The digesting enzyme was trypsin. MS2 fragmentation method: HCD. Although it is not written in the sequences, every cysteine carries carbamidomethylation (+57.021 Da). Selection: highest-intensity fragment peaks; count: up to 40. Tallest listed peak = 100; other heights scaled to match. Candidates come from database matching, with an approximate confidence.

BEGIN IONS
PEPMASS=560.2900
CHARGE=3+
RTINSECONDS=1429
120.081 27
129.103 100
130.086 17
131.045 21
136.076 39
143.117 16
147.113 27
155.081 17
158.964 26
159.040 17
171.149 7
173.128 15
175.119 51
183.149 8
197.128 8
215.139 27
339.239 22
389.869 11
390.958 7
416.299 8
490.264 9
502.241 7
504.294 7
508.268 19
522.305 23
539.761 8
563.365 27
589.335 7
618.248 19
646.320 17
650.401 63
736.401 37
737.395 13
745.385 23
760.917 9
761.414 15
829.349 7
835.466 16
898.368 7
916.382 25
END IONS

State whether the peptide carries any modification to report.
Yes, as follows: carbamylation on the N-terminus.

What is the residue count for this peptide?
A total of 15 residues.

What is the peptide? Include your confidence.
[Carbamyl]-DSSREPGGSLSFLRK [99%]

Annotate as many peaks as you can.
120.08 imm. F, 129.10 y1-H2O, 130.09 y1-NH3, 131.05 a1, 147.11 y1, 159.04 b1, 416.30 y3, 504.29 int(SFLR), 522.31 y10-H2O^2+, 563.37 y4, 618.25 b5, 650.40 y5, 760.92 y14^2+, 761.41 y14^2+ M+1, 829.35 b8, 898.37 b9-H2O, 916.38 b9

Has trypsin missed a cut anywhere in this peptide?
Missed cleavages: 2; C-terminal to R4 and R14.

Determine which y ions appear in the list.
y1, y3, y4, y5 and y14.

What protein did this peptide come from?
Ankyrin-1 (ANK1, P16157), residues 1331 to 1345.